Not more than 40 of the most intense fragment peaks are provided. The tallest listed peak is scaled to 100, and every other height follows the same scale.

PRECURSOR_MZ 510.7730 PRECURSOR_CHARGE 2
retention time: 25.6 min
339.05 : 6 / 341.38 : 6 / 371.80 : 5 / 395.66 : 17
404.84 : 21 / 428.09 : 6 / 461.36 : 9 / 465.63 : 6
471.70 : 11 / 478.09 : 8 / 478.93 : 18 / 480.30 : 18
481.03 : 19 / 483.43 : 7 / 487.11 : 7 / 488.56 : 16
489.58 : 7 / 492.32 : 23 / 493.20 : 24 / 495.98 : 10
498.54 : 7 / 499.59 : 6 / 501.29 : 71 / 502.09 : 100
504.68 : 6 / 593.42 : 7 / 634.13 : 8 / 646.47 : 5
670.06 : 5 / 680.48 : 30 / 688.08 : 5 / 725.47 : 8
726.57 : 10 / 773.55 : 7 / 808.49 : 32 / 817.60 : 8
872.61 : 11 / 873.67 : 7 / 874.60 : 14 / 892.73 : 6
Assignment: VLQSLEGM(+15.99)K - near certain, 99%
Precursor error: -0.7 ppm
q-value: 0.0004
Annotated peaks:
b(3)	341.38
y(7)^2	404.84
y(8)^2	461.36
y(4)	480.30
prec-H2O^2	502.09
y(5)	593.42
y(6)	680.48
y(7)	808.49
b(8)	874.60

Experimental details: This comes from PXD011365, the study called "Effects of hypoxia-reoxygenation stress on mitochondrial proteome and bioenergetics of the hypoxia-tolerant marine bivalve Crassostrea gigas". Organism(s): Magallana gigas. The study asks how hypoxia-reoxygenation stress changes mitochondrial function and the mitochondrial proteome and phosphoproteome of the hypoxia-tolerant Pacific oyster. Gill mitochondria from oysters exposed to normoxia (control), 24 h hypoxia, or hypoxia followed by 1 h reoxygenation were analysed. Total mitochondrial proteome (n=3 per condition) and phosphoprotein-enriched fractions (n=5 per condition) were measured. The sample: material: gill mitochondria. The digest was prepared with trypsin. Frag. method: CID. Low-resolution MS/MS; allow 0.5 m/z on fragment masses.